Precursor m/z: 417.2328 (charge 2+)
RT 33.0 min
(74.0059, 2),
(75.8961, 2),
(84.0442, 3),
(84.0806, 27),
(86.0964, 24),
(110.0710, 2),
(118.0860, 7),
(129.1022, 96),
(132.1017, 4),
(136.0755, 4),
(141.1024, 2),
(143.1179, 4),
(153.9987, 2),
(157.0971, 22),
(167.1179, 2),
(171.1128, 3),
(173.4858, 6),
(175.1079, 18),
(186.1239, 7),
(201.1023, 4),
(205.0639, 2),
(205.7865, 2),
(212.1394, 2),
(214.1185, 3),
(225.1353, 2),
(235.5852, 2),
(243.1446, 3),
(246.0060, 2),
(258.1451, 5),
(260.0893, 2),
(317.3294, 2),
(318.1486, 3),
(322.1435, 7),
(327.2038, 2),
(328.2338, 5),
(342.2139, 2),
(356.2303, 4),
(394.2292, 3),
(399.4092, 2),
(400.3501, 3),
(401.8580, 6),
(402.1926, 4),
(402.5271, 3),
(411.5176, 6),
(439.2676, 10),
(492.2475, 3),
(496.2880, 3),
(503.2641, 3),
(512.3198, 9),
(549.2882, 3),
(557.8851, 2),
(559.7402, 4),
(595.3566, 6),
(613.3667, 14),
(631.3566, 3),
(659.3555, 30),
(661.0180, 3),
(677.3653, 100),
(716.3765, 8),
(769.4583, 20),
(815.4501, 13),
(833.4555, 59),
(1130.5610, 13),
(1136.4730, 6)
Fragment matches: y(7) (677.37), a(2) (129.10), parent (833.46), b(7) (659.36), K-NH3 immonium (84.08), L/I immonium (86.10), b(2) (157.10), y(2) (175.11), y(7)-CH4SO (613.37), b(6) (512.32), b(8) (716.38), y(3) (322.14), a(3) (186.12), y(1) (118.09), b(7)-CH4SO (595.36), y(3)-CH4SO (258.15), internal-GI-CO (143.12), internal-GKGI (356.23), y(5) (492.25), a(7) (631.36), internal-GI (171.11), internal-GIM(ox) (318.15), internal-GKG (243.14), b(3) (214.12), internal-M(ox)G (205.06), b(4) (342.21)
Top hit: GVGKGIM(ox)GV (prob. 99%)
Molecular formula: C35H64N10O11S | Matched intensity: 74% | Bonds covered: 6 of 8 | Protein: Intermembrane lipid transfer protein VPS13B (VPS13B, Q7Z7G8) | Protein positions: 3797-3805 | Organism: Homo sapiens | Measured neutral mass: 832.451 Da

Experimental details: The material is from Homo sapiens. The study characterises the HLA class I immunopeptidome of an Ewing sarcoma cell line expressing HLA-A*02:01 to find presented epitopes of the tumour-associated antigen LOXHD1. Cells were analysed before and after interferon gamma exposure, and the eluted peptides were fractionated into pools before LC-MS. Enzyme: none (no digestion step). MS/MS acquired on Orbitrap Fusion.